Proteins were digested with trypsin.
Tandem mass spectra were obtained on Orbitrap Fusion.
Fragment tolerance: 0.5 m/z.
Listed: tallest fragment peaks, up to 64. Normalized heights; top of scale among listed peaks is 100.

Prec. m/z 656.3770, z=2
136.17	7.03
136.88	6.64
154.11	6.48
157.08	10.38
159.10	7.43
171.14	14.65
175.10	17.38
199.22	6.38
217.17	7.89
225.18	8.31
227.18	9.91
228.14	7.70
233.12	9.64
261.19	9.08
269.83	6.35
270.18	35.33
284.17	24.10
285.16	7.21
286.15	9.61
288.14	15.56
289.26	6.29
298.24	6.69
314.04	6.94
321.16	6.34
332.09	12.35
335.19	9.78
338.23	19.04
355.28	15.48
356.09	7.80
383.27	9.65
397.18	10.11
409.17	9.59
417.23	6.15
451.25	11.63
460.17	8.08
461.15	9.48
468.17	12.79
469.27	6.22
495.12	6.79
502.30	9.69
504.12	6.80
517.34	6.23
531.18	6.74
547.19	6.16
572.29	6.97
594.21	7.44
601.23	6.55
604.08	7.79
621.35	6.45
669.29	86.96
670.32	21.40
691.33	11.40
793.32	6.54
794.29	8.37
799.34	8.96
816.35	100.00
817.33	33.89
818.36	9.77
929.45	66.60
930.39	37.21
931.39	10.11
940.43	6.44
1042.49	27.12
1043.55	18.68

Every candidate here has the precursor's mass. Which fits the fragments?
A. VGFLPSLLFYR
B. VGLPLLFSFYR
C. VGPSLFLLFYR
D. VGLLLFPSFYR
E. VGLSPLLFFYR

VGLLLFPSFYR, candidate D.

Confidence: high, 99%
Fragment annotation:
m/z 175.10: y1
m/z 338.23: y2
m/z 572.29: y4
m/z 669.29: y5
m/z 335.19: y5²⁺
m/z 816.35: y6
m/z 409.17: y6²⁺
m/z 929.45: y7
m/z 1042.49: y8
m/z 157.08: b2
m/z 270.18: b3
m/z 383.27: b4
m/z 321.16: y2-NH3
m/z 468.17: y3-NH3
m/z 799.34: y6-NH3
m/z 355.28: a4
m/z 136.17: imm Y
m/z 670.32: y5 M+1
m/z 817.33: y6 M+1
m/z 930.39: y7 M+1
m/z 1043.55: y8 M+1